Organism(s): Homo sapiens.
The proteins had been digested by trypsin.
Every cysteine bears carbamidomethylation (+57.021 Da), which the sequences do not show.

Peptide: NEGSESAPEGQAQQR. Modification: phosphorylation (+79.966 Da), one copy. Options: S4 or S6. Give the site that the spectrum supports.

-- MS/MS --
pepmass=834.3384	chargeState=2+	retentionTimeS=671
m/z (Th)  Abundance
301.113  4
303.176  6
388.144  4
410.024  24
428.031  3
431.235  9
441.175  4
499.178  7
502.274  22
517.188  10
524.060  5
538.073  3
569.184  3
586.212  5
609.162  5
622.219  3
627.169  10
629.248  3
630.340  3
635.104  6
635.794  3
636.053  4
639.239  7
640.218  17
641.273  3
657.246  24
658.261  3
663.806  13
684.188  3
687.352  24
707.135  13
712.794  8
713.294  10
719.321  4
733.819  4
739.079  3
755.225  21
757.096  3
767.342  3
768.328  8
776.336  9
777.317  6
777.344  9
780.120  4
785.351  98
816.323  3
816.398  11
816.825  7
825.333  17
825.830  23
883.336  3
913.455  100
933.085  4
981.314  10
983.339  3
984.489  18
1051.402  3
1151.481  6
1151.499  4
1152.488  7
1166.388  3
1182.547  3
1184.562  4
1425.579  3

Evidence: b4 at 388.144, b5 at 517.188 and y10 at 1151.481. Fits S6. Does not fit S4. Assigned site S6: NEGSES(+79.97)APEGQAQQR.

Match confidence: 0.99
Ions assigned: b3 = 301.11; y2 = 303.18; b4 = 388.14; y3 = 431.24; b5-H2O = 499.18; y4 = 502.27; b5 = 517.19; b6-H3PO4 = 586.21; y5 = 630.34; b7-H3PO4 = 657.25; y13-H3PO4²⁺ = 663.81; b6 = 684.19; y6 = 687.35; y13²⁺ = 712.79; y13²⁺ iso1 = 713.29; b7 = 755.23; y14²⁺ = 777.32; precursor-H3PO4²⁺ = 785.35; y7 = 816.40; precursor-H2O²⁺ = 825.33; precursor-NH3²⁺ = 825.83; b9-H3PO4 = 883.34; y8 = 913.46; b9 = 981.31; y9 = 984.49; y10 = 1151.48; y10 iso1 = 1152.49; b11 = 1166.39; y11-H3PO4 = 1182.55